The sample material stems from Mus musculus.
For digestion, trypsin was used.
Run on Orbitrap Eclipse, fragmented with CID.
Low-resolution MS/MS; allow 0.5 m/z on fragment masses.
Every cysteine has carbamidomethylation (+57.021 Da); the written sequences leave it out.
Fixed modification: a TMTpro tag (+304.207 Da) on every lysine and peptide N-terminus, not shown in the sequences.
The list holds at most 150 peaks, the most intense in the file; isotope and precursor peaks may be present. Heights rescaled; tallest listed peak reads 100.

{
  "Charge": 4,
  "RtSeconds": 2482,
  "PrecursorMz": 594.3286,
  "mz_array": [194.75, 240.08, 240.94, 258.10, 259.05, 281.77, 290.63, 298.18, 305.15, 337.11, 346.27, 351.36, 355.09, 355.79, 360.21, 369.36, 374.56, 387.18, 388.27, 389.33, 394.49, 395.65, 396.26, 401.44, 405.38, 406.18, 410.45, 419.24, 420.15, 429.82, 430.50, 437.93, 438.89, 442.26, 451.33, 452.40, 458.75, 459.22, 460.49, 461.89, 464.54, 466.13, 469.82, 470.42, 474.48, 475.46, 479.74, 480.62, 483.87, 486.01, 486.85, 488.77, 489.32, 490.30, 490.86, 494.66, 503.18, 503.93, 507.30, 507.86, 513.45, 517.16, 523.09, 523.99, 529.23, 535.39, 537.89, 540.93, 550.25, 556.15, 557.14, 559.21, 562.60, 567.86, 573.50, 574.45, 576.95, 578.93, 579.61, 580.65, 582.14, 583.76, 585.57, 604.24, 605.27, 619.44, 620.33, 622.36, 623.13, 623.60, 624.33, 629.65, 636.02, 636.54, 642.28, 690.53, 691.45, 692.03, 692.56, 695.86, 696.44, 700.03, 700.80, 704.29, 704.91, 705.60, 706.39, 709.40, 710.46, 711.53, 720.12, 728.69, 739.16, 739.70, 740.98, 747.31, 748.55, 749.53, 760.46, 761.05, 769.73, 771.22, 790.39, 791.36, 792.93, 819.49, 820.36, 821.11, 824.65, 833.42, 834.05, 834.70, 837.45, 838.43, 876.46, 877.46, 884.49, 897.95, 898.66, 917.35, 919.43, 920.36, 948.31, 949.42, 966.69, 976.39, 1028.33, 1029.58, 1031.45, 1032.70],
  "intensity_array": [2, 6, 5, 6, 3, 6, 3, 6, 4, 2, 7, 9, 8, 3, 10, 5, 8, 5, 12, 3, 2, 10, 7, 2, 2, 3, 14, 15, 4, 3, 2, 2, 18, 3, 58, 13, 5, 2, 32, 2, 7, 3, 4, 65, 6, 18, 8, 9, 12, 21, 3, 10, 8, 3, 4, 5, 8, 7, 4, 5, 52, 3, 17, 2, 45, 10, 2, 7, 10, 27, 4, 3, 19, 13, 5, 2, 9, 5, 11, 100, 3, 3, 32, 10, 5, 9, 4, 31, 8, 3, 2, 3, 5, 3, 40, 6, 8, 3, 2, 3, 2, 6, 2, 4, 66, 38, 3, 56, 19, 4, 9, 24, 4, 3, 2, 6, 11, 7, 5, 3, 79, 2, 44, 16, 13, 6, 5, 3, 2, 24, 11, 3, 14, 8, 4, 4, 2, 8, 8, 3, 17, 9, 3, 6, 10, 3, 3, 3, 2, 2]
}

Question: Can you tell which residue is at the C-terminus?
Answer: Lysine, i.e. K.

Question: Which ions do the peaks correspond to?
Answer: 451.33 y1, 709.40 y3, 837.45 y4, 419.24 y4^2, 483.87 y5^2, 728.69 y7^2, 792.93 y8^2, 529.23 y8^3, 406.18 b1, 535.39 b2, 622.36 b3, 790.39 b5, 919.43 b6, 460.49 b6^2, 488.77 b7^2, 704.91 b8^2, 769.73 b9^2, 833.42 b10^2, 897.95 b11^2, 604.24 b3-18, 507.30 a2, 452.40 y1 iso1, 605.27 b3-18 iso1, 710.46 y3 iso1, 791.36 b5 iso1, 838.43 y4 iso1, 920.36 b6 iso1

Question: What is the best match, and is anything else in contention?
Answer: TESPAEGKEQEEK
Estimated probability: 0.99

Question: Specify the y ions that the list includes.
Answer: y1, y3, y4, y5, y7 and y8.

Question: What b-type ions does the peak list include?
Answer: b1, b2, b3, b5, b6, b7, b8, b9, b10 and b11.

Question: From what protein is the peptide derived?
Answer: Matrin-3 (Matr3, Q8K310), residues 617 to 629; number of other genes with the same peptide: 1.